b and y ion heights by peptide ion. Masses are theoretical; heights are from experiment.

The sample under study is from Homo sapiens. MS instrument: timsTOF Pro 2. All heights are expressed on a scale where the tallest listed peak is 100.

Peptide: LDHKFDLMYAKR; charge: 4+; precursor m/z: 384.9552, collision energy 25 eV
<303.214, 89> y2+
<374.251, 72> y3+
<378.687, 48> b6++
<537.314, 17> y4+
<582.281, 42> b9++
<641.341, 100> b5+
<668.355, 63> y5+
<896.466, 63> y7+

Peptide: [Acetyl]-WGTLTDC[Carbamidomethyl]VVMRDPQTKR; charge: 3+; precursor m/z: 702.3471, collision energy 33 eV
<303.214, 25> y2+
<315.190, 29> y5++
<516.274, 33> y8++
<565.809, 48> y9++
<601.298, 51> b5+
<629.373, 78> y5+
<695.358, 100> y11++
<752.872, 65> y12++
<803.395, 78> y13++
<859.937, 27> y14++
<876.356, 27> b7+
<910.461, 28> y15++
<938.972, 59> y16++

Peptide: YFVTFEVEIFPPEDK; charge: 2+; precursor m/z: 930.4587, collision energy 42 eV
<311.139, 64> b2+
<410.207, 72> b3+
<488.235, 29> y4+
<511.255, 26> b4+
<585.288, 100> y5+
<732.356, 28> y6+
<787.366, 15> b6+
<845.440, 32> y7+
<886.435, 40> b7+
<974.483, 53> y8+
<1073.551, 83> y9+
<1128.561, 31> b9+
<1202.594, 55> y10+
<1450.710, 63> y12+
<1549.778, 62> y13+

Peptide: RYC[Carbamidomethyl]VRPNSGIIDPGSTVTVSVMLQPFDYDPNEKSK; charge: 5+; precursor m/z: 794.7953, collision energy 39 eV
<545.764, 44> b9++
<670.312, 13> y11++
<702.378, 29> y6+
<716.362, 100> b12++
<793.399, 70> b14++
<980.468, 27> y8+
<1049.512, 24> y18++
<1080.547, 41> b20++
<1339.616, 28> y11+

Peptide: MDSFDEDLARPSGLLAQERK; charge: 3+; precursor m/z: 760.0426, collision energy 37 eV
<247.075, 40> b2+
<334.107, 47> b3+
<372.722, 48> y6++
<432.257, 12> y3+
<481.175, 42> b4+
<549.817, 45> y10++
<627.867, 41> y11++
<631.352, 10> y5+
<663.386, 56> y12++
<744.436, 12> y6+
<777.442, 41> y14++
<841.963, 100> y15++
<899.476, 53> y16++
<973.010, 43> y17++
<1016.527, 52> y18++
<1074.040, 38> y19++
<1098.627, 35> y10+
<1534.684, 53> b14+

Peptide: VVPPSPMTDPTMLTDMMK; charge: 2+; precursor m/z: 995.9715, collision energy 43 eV
<199.144, 85> b2+
<278.153, 43> y2+
<409.194, 87> y3+
<480.282, 81> b5+
<738.352, 100> y6+
<1067.493, 44> y9+

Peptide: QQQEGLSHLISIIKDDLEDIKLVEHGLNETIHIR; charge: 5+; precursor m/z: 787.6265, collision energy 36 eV
<288.203, 32> y2+
<425.262, 65> y3+
<454.715, 44> b8++
<511.257, 63> b9++
<526.796, 100> y9++
<538.346, 78> y4+
<595.325, 88> y10++
<639.394, 62> y5+
<659.847, 60> y11++
<709.381, 22> y12++
<765.923, 53> y13++
<768.436, 56> y6+
<788.446, 13> b14++
<829.970, 46> y14++
<845.960, 67> b15++
<882.479, 44> y7+
<886.513, 32> y15++
<995.563, 12> y8+
<1052.585, 11> y9+
<1065.089, 54> y18++
<1122.603, 13> y19++
<1180.116, 12> y20++
<1189.644, 45> y10+
<1244.164, 46> y21++
<1300.706, 15> y22++

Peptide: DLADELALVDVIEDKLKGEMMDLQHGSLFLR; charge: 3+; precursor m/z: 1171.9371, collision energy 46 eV
<535.809, 94> y9++
<544.225, 55> b5+
<548.355, 64> y4+
<593.322, 35> y10++
<635.388, 65> y5+
<657.309, 38> b6+
<724.363, 100> y12++
<728.346, 18> b7+
<829.468, 74> y7+
<841.430, 56> b8+
<940.499, 76> b9+
<1002.032, 70> y17++
<1055.526, 32> b10+
<1124.067, 38> y19++
<1154.594, 20> b11+
<1165.087, 38> b21++
<1185.637, 55> y10+
<1230.143, 41> y21++
<1287.656, 68> y22++
<1316.678, 39> y11+
<1337.191, 67> y23++
<1393.733, 67> y24++
<1411.701, 32> b25++
<1429.251, 21> y25++
<1540.270, 45> b28++
<1607.828, 17> y28++
<1643.347, 17> y29++

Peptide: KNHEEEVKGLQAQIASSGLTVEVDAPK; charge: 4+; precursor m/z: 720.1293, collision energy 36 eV
<315.203, 39> y3+
<379.208, 34> y7++
<430.230, 77> y4+
<526.262, 11> b9++
<529.298, 84> y5+
<582.804, 51> b10++
<638.289, 13> b5+
<646.833, 55> b11++
<658.341, 71> y6+
<682.352, 44> b12++
<746.381, 56> b13++
<757.409, 100> y7+
<802.923, 74> b14++
<838.442, 52> b15++
<858.457, 45> y8+
<866.400, 32> b7+
<971.541, 75> y9+
<1051.517, 15> b9+
<1115.594, 30> y11+
<1164.601, 46> b10+
<1202.626, 31> y12+
<1273.663, 24> y13+
<1363.696, 11> b12+
<1491.755, 13> b13+

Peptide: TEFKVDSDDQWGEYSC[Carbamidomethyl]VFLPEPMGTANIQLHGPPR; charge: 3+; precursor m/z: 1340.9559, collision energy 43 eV
<426.246, 61> y4+
<563.305, 92> y5+
<744.891, 66> y14++
<1097.457, 49> b18++
<1165.501, 66> b10+
<1260.681, 100> y12+
<1351.580, 83> b11+

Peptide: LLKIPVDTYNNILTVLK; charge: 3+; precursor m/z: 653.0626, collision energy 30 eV
<343.744, 71> y6++
<355.270, 39> b3+
<359.265, 15> y3+
<460.313, 54> y4+
<468.354, 100> b4+
<565.407, 58> b5+
<573.397, 90> y5+
<579.332, 14> b10++
<636.353, 32> b11++
<664.476, 15> b6+
<686.481, 17> y6+
<749.437, 78> b13++
<779.503, 14> b7+
<800.524, 62> y7+
<866.006, 74> y15++
<880.550, 15> b8+
<914.567, 29> y8+
<1043.614, 68> b9+
<1077.630, 31> y9+
<1178.678, 38> y10+
<1293.705, 15> y11+